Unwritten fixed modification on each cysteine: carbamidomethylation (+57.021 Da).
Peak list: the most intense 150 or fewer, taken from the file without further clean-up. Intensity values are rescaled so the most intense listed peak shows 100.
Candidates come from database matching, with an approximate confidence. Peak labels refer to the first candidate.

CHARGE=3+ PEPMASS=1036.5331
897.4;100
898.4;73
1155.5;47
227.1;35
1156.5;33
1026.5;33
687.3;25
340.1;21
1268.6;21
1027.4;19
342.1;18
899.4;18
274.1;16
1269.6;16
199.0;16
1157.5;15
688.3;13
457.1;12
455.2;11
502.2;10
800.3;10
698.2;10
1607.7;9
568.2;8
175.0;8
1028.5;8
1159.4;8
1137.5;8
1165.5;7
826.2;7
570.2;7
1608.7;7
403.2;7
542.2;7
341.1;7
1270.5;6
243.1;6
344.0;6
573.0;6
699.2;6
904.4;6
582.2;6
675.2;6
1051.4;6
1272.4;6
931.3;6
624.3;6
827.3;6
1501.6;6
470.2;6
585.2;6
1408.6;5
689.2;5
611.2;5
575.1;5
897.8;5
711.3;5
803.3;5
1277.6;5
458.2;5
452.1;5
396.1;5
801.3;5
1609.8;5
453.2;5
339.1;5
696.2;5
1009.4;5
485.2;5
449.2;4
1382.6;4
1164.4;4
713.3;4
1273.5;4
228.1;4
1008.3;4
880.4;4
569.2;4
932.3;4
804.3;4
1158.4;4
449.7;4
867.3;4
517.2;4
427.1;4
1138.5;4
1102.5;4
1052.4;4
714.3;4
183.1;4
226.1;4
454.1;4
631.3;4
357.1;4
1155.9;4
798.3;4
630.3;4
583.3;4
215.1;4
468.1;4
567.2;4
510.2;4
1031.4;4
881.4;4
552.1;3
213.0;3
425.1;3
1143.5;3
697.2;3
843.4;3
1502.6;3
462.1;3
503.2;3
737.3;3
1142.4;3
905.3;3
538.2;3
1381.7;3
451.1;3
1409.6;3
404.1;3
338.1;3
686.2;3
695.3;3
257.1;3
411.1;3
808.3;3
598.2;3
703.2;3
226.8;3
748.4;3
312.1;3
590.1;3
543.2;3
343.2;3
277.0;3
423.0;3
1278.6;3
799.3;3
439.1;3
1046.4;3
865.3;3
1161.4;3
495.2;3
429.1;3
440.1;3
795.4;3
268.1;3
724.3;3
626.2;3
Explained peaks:
- 175.0: y(1)+
- 199.0: a(2)+
- 227.1: b(2)+
- 274.1: y(2)+
- 342.1: b(3)+
- 403.2: y(3)+
- 439.1: b(4)-H2O+
- 457.1: b(4)+
- 458.2: b(4)+ iso1
- 485.2: y(4)-NH3+
- 502.2: y(4)+
- 503.2: y(4)+ iso1
- 570.2: b(5)+
- 630.3: y(5)+
- 687.3: y(6)+
- 688.3: y(6)+ iso1
- 698.2: b(6)+
- 737.3: b(7)-H2O+
- 800.3: y(7)+
- 801.3: y(7)+ iso1
- 808.3: b(8)-H2O+
- 880.4: y(8)-NH3+
- 897.4: y(8)+
- 1009.4: y(9)-NH3+
- 1026.5: y(9)+
- 1027.4: y(9)+ iso1
- 1102.5: b(10)+
- 1137.5: y(10)-H2O+
- 1155.5: y(10)+
- 1159.4: b(11)+
- 1268.6: y(11)+
- 1272.4: b(12)+
- 1273.5: b(12)+ iso1
- 1381.7: y(12)+
- 1607.7: y(14)+
- 1608.7: y(14)+ iso1
Peptide call: LLDDIQGAM(ox)EGLLDPELIEEPLGQVEVR [0.99]
Intensity explained: 44%
Cleavages seen: 21 of 27
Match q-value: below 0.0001
Source protein: Translation initiation factor IF-2 (infB, Q10XM3)
Residues: 943-970
Taxon: Trichodesmium erythraeum
Neutral mass: 3106.577 Da
Order not shown by the fragments: G7-E10, L13-D14, P15-E16

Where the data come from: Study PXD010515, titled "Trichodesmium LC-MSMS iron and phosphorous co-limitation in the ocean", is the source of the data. Sample origin: Trichodesmium erythraeum IMS101. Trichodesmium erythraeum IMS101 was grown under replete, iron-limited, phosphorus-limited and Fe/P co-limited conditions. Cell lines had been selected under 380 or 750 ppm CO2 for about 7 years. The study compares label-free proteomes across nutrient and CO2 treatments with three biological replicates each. Sample conditions: strain: IMS101. For digestion, trypsin was used. Which instrument? Orbitrap Fusion. Fragments were measured at unit resolution, so match them within 0.5 m/z.